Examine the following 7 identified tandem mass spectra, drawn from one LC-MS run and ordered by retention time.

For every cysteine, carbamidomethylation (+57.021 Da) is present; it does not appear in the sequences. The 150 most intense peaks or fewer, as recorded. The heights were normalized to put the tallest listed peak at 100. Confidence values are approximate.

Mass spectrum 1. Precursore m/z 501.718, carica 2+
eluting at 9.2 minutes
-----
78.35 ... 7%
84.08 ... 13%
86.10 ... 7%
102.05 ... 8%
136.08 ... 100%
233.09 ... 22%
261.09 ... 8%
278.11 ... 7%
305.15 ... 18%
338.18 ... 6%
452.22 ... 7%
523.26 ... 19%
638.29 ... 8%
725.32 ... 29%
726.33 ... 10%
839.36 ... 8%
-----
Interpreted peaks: y2 +YR = 338.18, y3 +N = 452.22, y4 +A = 523.26, y5 +D = 638.29, y6 +S = 725.32, y7 +N = 839.36, b2 +YN = 278.11, b2-NH3 = 261.09, imm(Y) = 136.08, y6 13C = 726.33
Call: YNSDANYR, probability 0.99
Order taken from the database: Y7-R8

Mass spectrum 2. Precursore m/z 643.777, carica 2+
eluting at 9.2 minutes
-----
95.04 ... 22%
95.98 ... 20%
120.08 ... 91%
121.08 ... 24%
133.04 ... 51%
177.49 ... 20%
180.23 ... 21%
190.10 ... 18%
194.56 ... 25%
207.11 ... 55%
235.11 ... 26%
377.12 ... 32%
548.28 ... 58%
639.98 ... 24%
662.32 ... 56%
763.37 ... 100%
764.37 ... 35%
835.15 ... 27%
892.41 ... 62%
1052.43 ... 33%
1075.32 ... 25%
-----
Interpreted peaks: y6 = 548.28, y7 +N = 662.32, y8 +T = 763.37, y9 +E = 892.41, y10 +C = 1052.43, b2 +FS = 235.11, b3-H2O = 377.12, a2 = 207.11, imm(F) = 120.08, imm(C(cam)) = 133.04, imm(F) 13C = 121.08, y8 13C = 764.37
Call: FSCETNGGSTAR, probability 0.90
Order taken from the database: F1-S2, G7-R12

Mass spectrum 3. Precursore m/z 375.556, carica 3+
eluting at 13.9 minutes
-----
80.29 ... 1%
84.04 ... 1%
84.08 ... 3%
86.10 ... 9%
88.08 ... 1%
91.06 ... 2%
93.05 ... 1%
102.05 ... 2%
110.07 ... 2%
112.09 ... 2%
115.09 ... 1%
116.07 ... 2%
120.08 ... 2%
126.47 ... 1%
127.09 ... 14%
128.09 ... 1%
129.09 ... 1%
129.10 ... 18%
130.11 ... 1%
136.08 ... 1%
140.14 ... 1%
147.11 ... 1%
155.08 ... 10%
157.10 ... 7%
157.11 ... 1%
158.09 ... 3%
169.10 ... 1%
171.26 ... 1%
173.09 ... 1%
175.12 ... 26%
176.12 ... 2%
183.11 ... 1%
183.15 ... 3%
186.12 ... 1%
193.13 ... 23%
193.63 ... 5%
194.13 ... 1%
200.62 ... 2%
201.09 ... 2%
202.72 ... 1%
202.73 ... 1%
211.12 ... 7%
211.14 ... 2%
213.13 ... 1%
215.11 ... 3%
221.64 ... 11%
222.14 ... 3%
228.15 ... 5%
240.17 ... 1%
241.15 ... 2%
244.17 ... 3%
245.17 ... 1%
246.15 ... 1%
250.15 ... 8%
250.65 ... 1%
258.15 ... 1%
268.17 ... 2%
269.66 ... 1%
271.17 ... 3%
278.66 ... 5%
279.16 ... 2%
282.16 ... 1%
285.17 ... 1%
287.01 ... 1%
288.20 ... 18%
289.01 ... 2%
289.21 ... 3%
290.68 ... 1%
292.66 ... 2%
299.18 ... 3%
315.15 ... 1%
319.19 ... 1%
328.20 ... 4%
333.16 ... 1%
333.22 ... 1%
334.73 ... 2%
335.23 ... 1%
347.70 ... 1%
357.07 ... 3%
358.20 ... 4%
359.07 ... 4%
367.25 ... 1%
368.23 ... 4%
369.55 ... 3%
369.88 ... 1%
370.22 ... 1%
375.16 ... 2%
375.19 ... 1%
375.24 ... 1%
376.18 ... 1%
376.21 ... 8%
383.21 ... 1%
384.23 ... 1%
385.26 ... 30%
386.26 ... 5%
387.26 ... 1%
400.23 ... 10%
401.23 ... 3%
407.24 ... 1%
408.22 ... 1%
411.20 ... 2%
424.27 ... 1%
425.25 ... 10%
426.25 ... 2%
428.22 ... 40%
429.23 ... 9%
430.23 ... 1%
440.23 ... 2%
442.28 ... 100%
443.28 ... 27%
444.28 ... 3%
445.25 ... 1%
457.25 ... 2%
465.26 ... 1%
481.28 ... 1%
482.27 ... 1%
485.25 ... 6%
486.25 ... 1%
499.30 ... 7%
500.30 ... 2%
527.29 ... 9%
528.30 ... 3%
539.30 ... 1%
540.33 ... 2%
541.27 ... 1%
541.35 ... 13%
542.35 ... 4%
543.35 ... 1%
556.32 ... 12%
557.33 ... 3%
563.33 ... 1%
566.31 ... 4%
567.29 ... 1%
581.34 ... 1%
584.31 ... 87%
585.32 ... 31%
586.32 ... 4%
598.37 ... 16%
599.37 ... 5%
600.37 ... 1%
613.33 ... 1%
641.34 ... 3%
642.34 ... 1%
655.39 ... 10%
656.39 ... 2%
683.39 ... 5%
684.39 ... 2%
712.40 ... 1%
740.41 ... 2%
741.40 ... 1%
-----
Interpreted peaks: y1 +R = 175.12, y2 +L = 288.20, y3 +P = 385.26, y3++ = 193.13, y4 +G = 442.28, y4++ = 221.64, y5 +V = 541.35, y5++ = 271.17, y6 +G = 598.37, b2 +AR = 228.15, b3 +A = 299.18, b4 +E = 428.22, b5 +V = 527.29, b6 +G = 584.31, b6++ = 292.66, b7 +V = 683.39, b8 +G = 740.41, y1-H2O = 157.11, y1-NH3 = 158.09, y3-H2O = 367.25, y3-NH3 = 368.23, y4-H2O = 424.27, y4-NH3 = 425.25, y4-NH3++ = 213.13, y6-NH3 = 581.34, b2-NH3 = 211.12, b3-NH3 = 282.16, b4-NH3 = 411.20, b6-H2O = 566.31, b6-NH3 = 567.29, a4 = 400.23, a5 = 499.30, a6 = 556.32, a7 = 655.39, prec-H2O+++ = 369.55, internal-GP-CO = 127.09, internal-VG-CO = 129.10, internal-GP = 155.08, internal-VG = 157.10, internal-AE-CO = 173.09, internal-PL-CO = 183.15, internal-AE = 201.09, internal-PL = 211.14, internal-GPL = 268.17, imm(E-H2O) = 84.04, imm(L/I) = 86.10, imm(E) = 102.05, imm(R-NH3) = 112.09, internal-GP-CO 13C = 128.09, internal-VG-CO 13C = 130.11, y1 13C = 176.12, y3++ 13C = 193.63, y3++ 13C2 = 194.13, y4++ 13C = 222.14, y2 13C = 289.21, prec-H2O+++ 13C = 369.88, prec-H2O+++ 13C2 = 370.22, y3 13C = 386.26, y3 13C2 = 387.26, a4 13C = 401.23, y4-NH3 13C = 426.25, b4 13C = 429.23, b4 13C2 = 430.23, y4 13C = 443.28, y4 13C2 = 444.28, a5 13C = 500.30, b5 13C = 528.30, y5 13C = 542.35, y5 13C2 = 543.35, a6 13C = 557.33, b6 13C = 585.32, b6 13C2 = 586.32, y6 13C = 599.37, y6 13C2 = 600.37, a7 13C = 656.39, b7 13C = 684.39
Call: ARAEVGVGPLR, probability 0.99
Order taken from the database: A1-R2

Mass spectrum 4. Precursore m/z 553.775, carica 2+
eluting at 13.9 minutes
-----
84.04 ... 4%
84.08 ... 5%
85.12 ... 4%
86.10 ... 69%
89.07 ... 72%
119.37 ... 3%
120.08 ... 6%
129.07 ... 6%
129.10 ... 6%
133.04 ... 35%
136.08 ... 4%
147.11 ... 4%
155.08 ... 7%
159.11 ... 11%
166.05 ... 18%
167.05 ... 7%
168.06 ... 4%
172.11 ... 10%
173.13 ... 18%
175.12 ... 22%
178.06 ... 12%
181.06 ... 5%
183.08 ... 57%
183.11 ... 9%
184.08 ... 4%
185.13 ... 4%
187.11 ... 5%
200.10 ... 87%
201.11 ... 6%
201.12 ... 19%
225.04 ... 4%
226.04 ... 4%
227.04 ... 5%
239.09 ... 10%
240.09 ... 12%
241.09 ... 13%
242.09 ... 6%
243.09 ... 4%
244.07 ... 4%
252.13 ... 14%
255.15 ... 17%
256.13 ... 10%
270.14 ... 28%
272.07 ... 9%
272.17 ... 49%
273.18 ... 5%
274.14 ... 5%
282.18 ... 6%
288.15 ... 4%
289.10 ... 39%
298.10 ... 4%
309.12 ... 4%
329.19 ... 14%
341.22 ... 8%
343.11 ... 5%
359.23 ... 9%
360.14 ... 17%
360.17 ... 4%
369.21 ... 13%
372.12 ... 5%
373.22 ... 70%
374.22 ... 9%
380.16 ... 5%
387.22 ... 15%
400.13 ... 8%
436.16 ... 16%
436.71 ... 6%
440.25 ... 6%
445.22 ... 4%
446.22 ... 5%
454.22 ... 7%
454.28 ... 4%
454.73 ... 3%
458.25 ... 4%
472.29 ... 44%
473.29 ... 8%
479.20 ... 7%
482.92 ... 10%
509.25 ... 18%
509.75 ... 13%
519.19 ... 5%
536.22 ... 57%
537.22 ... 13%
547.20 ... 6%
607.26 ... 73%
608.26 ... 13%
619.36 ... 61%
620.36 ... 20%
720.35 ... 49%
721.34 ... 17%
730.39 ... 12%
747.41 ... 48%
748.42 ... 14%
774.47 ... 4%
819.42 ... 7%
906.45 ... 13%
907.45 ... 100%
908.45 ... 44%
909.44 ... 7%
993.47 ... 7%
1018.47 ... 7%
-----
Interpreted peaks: y1 +R = 175.12, y2 +P = 272.17, y3 +T = 373.22, y4 +V = 472.29, y5 +F = 619.36, y6 +Q = 747.41, y7 +C = 907.45, y7++ = 454.22, b2 +AQ = 200.10, b3 +C = 360.14, y2-NH3 = 255.15, y4-H2O = 454.28, y6-NH3 = 730.39, y7-H2O++ = 445.22, y8-H2O++ = 509.25, b2-NH3 = 183.08, b3-NH3 = 343.11, a2 = 172.11, internal-VT-CO = 173.13, internal-VT-H2O = 183.11, internal-VT = 201.12, internal-QC = 289.10, internal-CQF = 436.16, imm(Q-NH3) = 84.04, imm(F) = 120.08, imm(C(cam)) = 133.04, b2-NH3 13C = 184.08, b2 13C = 201.11, y2 13C = 273.18, y3 13C = 374.22, y7++ 13C = 454.73, y4 13C = 473.29, y8-H2O++ 13C = 509.75, y5 13C = 620.36, y6 13C = 748.42, y7 13C = 908.45, y7 13C2 = 909.44
Call: AQCQFVTPR, probability 0.99
Order taken from the database: A1-Q2

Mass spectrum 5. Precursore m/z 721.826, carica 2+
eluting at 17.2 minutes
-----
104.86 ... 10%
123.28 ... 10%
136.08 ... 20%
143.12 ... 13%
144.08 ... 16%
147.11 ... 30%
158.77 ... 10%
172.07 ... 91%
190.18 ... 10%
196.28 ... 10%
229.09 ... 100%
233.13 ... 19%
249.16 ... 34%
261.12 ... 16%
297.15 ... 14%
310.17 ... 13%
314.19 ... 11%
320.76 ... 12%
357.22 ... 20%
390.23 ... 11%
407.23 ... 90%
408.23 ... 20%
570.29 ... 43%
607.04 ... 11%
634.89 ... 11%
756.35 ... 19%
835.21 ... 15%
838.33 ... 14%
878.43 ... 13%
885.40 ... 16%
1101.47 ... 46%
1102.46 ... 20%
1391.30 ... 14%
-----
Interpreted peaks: y1 +K = 147.11, y2 +Y = 310.17, y3 +P = 407.23, y4 +Y = 570.29, y6 +AD = 756.35, y7 +E = 885.40, y9 +DT = 1101.47, b2 +NG = 172.07, b3 +G = 229.09, a2 = 144.08, internal-YP-CO = 233.13, internal-YP = 261.12, imm(Y) = 136.08, y3 13C = 408.23
Call: NGGIDTEADYPYK, probability 0.99
Order taken from the database: N1-G2, D5-T6, A8-D9

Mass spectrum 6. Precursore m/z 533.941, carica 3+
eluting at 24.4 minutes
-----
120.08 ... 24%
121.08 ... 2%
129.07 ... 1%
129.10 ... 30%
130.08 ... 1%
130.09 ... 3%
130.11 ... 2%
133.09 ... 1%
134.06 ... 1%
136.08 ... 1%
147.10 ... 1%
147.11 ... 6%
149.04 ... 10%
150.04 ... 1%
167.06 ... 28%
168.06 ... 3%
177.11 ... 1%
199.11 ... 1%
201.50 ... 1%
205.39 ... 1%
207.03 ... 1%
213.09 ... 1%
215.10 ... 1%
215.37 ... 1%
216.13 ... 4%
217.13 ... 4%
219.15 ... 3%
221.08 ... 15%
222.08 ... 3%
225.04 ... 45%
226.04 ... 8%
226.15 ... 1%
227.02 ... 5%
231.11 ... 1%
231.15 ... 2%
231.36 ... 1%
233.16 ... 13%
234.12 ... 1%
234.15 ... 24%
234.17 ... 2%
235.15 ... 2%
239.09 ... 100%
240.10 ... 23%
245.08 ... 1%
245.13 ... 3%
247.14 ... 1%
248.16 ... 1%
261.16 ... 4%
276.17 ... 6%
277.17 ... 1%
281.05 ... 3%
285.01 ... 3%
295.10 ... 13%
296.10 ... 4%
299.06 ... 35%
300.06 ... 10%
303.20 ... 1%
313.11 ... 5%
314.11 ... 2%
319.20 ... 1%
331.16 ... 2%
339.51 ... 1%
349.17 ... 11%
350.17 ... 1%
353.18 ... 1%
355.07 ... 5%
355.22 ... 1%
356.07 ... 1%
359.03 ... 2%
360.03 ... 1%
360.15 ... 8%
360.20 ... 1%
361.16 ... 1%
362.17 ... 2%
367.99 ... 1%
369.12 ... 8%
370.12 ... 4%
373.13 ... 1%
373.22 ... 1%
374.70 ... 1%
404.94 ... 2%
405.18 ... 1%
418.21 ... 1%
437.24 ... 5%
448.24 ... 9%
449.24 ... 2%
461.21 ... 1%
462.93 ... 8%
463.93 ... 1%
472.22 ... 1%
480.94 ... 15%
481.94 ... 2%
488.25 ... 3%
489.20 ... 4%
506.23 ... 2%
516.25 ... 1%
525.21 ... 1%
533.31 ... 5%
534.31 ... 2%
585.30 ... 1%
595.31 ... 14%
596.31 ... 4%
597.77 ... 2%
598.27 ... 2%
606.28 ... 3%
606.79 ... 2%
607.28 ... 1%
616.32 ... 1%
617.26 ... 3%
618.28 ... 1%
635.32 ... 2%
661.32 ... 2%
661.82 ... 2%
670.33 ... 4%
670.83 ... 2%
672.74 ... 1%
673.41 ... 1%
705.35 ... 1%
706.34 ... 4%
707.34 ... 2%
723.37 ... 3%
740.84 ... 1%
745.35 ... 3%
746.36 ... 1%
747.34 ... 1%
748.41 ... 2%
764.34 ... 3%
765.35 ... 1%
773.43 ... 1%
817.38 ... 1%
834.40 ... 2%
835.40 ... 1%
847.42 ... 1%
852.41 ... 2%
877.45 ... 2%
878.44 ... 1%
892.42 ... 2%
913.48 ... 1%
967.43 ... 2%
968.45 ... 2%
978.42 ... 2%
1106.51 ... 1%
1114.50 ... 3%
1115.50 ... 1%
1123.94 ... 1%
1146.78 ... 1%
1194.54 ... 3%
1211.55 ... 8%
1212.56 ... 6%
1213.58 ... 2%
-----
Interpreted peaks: y1 +K = 147.11, y2 +S = 234.15, y3 +D = 349.17, y4 +V = 448.24, y5 +F = 595.31, y6 +Q = 723.37, y7 +E = 852.41, y8 +D = 967.43, y9 +F = 1114.50, y10 +P = 1211.55, y10++ = 606.28, y11++ +K = 670.33, b2 +LF = 261.16, b6 = 748.41, b6++ = 374.70, b7 +E = 877.45, y1-H2O = 129.10, y1-NH3 = 130.09, y2-H2O = 216.13, y3-H2O = 331.16, y6-H2O = 705.35, y6-NH3 = 706.34, y6-H2O++ = 353.18, y7-H2O = 834.40, y10-NH3 = 1194.54, y10-NH3++ = 597.77, y11-H2O++ = 661.32, a2 = 233.16, internal-PFD = 360.15, internal-FVD = 362.17, internal-DEQ = 373.13, internal-FKP = 373.22, internal-KPFD = 488.25, internal-PFDE = 489.20, internal-PFDEQ = 617.26, imm(F) = 120.08, imm(F) 13C = 121.08, y1-H2O 13C = 130.11, a2 13C = 234.17, y2 13C = 235.15, y3 13C = 350.17, internal-PFD 13C = 361.16, y4 13C = 449.24, y5 13C = 596.31, y10-NH3++ 13C = 598.27, y10++ 13C = 606.79, y10++ 13C2 = 607.28, y11++ 13C = 670.83, y6-NH3 13C = 707.34, y7-H2O 13C = 835.40, y9 13C = 1115.50, y10 13C = 1212.56, y10 13C2 = 1213.58
Call: LFKPFDEQFVDSK, probability 0.99
Order taken from the database: L1-F2

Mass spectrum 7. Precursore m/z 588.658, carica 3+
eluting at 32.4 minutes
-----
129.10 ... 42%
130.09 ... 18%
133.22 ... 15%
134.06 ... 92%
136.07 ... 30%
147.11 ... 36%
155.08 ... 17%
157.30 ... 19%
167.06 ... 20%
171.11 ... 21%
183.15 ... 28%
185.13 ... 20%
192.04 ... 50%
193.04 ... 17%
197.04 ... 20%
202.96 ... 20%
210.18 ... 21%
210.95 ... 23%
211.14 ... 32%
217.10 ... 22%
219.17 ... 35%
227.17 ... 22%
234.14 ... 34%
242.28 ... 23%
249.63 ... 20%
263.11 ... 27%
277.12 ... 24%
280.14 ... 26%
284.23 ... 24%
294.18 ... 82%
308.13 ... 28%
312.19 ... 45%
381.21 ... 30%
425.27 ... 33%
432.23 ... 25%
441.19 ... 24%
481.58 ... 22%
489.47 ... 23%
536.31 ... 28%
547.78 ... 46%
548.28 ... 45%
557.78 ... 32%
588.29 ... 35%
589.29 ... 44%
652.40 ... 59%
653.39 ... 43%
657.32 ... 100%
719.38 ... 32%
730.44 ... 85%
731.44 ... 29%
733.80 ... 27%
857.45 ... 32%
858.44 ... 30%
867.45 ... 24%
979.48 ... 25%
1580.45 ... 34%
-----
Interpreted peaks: y1 +K = 147.11, y2 +S = 234.14, y3 +F = 381.21, y5 +FE = 657.32, y7 +TV = 857.45, b3 +TPL = 312.19, b4 +L = 425.27, b6 +IN = 652.40, y1-H2O = 129.10, y1-NH3 = 130.09, y10-H2O++ = 547.78, b3-H2O = 294.18, a2 = 171.11, y10-H2O++ 13C = 548.28
Call: TPLLINPGTTVFEFSK, probability 0.99
Order taken from the database: T1-L3, I5-N6, P7-T9, T10-V11, F12-E13

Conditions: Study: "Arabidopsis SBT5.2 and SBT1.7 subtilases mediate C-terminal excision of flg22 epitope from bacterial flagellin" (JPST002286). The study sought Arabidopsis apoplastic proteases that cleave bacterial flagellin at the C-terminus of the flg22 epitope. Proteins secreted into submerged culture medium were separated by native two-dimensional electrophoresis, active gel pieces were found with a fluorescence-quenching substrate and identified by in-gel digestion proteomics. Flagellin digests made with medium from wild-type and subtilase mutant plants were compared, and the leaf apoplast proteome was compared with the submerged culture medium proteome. Conditions of this sample: organism: Arabidopsis thaliana; strain: Columbia; material: native 2D gel piece of submerged culture medium; genotype: wild type; medium: B5 liquid medium with 1% sucrose; extract: in-gel Lys-C/trypsin digest. Digestion protease: trypsin. Spectra were acquired by HCD fragmentation; the instrument was Q Exactive.